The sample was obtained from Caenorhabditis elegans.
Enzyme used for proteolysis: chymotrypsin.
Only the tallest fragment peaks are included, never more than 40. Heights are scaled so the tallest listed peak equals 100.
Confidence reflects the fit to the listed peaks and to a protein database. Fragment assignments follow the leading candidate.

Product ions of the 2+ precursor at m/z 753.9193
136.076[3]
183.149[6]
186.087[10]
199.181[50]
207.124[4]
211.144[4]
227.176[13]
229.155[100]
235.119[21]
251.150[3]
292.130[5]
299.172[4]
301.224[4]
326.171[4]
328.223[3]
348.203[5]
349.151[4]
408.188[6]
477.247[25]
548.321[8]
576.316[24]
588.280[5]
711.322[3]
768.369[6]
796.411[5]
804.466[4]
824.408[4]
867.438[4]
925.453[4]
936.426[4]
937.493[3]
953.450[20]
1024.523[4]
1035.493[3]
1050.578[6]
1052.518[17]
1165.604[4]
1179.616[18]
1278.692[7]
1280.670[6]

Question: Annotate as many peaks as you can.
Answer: 229.16: y2 +PL, 328.22: y3 +V, 804.47: y7, 1280.67: y11, 227.18: b2 +LI, 937.49: b8, 1050.58: b9 +L, 1179.62: b10 +E, 1278.69: b11 +V, 211.14: y2-H2O, 199.18: a2, 186.09: internal GQ, 207.12: internal PH-CO, 235.12: internal PH, 251.15: internal HL, 292.13: internal QY, 299.17: internal IGQ, 326.17: internal EVP, 348.20: internal PHL, 349.15: internal GQY, 477.25: internal PHLE, 576.32: internal PHLEV, 136.08: Imm-Y

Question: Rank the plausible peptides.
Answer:
1. LIGQYQPHLEVPL (99%)

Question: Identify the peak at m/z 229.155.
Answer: Peak at m/z 229.155, assigned y2: the last 2 residues (PL), charge 1+.